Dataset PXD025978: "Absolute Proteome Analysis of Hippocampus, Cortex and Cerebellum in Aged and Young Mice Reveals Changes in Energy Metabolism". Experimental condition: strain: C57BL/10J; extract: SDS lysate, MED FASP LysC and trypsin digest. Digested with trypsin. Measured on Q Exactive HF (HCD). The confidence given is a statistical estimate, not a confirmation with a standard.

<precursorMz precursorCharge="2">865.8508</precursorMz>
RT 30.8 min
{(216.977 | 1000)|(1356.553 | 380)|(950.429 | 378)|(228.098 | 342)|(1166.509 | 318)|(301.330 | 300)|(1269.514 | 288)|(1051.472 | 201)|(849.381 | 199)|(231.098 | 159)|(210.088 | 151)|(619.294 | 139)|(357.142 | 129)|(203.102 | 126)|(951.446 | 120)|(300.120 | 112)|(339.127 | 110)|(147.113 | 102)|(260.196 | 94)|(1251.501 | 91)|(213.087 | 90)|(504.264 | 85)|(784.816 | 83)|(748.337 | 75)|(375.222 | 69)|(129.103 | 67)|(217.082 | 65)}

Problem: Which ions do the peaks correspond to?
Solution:
147.113: y1 +K
260.196: y2 +L
375.222: y3 +D
504.264: y4 +E
619.294: y5 +D
748.337: y6 +E
849.381: y7 +T
950.429: y8 +T
1051.472: y9 +T
1166.509: y10 +N[+0.9840]
1269.514: y11 +C
1356.553: y12 +S
129.103: y1-H2O
1251.501: y11-H2O
784.816: y14-H2O^2
228.098: b3-H2O
357.142: b4-H2O
203.102: int TT
213.087: int TE-H2O
217.082: int ES
231.098: int TE

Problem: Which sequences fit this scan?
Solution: {"GSTESCN[+0.9840]TTTEDEDLK": 0.99}

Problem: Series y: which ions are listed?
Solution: y1, y2, y3, y4, y5, y6, y7, y8, y9, y10, y11 and y12.

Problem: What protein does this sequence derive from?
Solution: Calcium/calmodulin-dependent protein kinase type II subunit gamma (Camk2g, Q923T9), residues 380 to 395.